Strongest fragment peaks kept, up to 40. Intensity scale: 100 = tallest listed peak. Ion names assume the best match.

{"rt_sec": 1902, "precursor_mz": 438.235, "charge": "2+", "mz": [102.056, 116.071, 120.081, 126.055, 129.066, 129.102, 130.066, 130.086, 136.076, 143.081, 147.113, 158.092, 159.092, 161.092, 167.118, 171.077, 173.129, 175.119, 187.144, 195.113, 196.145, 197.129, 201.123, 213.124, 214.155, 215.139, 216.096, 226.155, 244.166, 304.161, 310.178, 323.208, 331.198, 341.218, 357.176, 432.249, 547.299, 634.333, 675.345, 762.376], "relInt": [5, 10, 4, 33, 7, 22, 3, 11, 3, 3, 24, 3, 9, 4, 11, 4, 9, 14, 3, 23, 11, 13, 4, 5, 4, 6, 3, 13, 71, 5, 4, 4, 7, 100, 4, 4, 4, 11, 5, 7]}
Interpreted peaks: [(147.113, "y1"), (244.166, "y2"), (331.198, "y3"), (432.249, "y4"), (675.345, "y6"), (762.376, "y7"), (201.123, "b2"), (129.102, "y1-H2O"), (130.086, "y1-NH3"), (226.155, "y2-H2O"), (173.129, "a2"), (159.092, "imm(W)")]
Rank 1: ISGWTSPK - 99%
Molecular formula: C40H62N10O12
Calculated mass: 874.4549 Da
Intensity explained: 38%
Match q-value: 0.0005
Precursor neutral mass: 874.455 Da

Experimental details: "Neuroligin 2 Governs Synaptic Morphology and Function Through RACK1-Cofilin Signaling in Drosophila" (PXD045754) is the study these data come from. The sample material stems from Drosophila melanogaster. Sample conditions: extract: affinity pull-down. Peptides were generated by digestion with trypsin. Mass spectrometer Q Exactive, fragmentation HCD.